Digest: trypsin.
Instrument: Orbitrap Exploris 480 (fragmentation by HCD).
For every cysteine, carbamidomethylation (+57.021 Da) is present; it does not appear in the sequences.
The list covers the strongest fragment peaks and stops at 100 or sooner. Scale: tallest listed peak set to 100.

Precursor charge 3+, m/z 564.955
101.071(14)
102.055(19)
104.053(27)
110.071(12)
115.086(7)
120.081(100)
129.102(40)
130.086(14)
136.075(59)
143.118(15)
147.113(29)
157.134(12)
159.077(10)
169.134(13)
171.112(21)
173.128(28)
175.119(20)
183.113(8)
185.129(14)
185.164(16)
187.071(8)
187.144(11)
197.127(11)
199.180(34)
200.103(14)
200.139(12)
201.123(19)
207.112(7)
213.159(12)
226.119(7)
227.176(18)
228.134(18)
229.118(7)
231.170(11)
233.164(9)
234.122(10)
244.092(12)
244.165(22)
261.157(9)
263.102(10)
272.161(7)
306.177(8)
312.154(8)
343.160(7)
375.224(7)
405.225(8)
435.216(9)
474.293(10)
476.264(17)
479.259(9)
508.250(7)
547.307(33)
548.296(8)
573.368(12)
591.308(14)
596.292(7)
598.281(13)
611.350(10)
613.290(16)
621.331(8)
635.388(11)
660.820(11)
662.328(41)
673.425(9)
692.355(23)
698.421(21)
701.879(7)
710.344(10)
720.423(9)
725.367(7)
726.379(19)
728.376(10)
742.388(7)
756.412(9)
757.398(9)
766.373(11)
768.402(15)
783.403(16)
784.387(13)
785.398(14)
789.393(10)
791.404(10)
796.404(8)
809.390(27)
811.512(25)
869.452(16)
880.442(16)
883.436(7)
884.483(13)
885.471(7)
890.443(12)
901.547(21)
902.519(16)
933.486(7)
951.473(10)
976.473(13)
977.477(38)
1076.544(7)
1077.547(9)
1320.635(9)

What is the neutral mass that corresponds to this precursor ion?
Applying (m/z − 1.00728) × 3 yields 1691.843 Da.

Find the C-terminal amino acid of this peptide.
R, that is, arginine.

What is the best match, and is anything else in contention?
ILANQAMAAFDAAVMR (confidence 99%)

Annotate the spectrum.
120.08: imm. F; 662.33: y6; 199.18: a2; 547.31: y5; 104.05: imm. M; 809.39: y7; 175.12: y1; 227.18: b2; 476.26: y4; 880.44: y8; 101.07: imm. Q; 884.48: b9; 951.47: y9; 611.35: b6; 405.23: y3; 796.40: b8-NH3; 742.39: b7; 725.37: b7-NH3
Probably co-isolated: IGTVGDAVSYIEEHAK/3 at m/z 563.62, with 147.11: y1; 171.11: b2; 272.16: b3; 613.29: y5; 726.38: y6; 976.47: y8